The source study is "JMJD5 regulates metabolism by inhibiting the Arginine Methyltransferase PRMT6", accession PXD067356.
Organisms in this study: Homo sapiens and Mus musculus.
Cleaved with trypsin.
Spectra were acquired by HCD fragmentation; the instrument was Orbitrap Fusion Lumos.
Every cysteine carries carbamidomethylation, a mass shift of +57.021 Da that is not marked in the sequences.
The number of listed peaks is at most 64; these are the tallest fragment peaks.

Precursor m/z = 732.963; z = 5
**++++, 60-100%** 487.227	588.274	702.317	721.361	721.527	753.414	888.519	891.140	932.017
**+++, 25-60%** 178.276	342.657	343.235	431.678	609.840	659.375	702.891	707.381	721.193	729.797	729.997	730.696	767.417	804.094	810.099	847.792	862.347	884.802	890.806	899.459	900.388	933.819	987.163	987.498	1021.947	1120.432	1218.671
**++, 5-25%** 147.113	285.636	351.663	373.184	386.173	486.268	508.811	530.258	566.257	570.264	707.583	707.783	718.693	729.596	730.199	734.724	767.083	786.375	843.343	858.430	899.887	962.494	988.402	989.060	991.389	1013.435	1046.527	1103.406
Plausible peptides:
#1 RSENTNCEEIEGEHLPFLTSVSDKPTVTFPVK [0.99]
Explained intensity: 66% | Cleavages seen: 20 of 31 | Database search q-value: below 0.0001 | Protein match: 5'-3' DNA helicase ZGRF1 (ZGRF1, Q86YA3) | Neutral mass: 3659.779 Da | Order not fixed by the main ion series: R1-E3, G12-H14, P16-F17, S22-D23, P25-F29, P30-V31
Peaks accounted for:
ion	m/z
y1+	147.113
b5-H2O++	285.636
b6-H2O++	342.657
y3+	343.235
b6++	351.663
b3+	373.184
b7++	431.678
b4+	487.227
y9++	508.811
b5-H2O+	570.264
b5+	588.274
y11++	609.840
y12++	659.375
b6+	702.317
y13++	702.891
y14++	753.414
y21+++	767.083
y21+++ iso1	767.417
y22+++	810.099
b14++	843.343
y23+++	847.792
b7+	862.347
y8+	888.519
y24+++	890.806
y24+++ iso1	891.140
b15++	899.887
b15++ iso1	900.388
y17++	932.017
y25+++	933.819
y26+++	987.163
y26+++ iso1	987.498
b8+	991.389
b17-NH3++	1013.435
b17++	1021.947
b9-NH3+	1103.406
b9+	1120.432
y11+	1218.671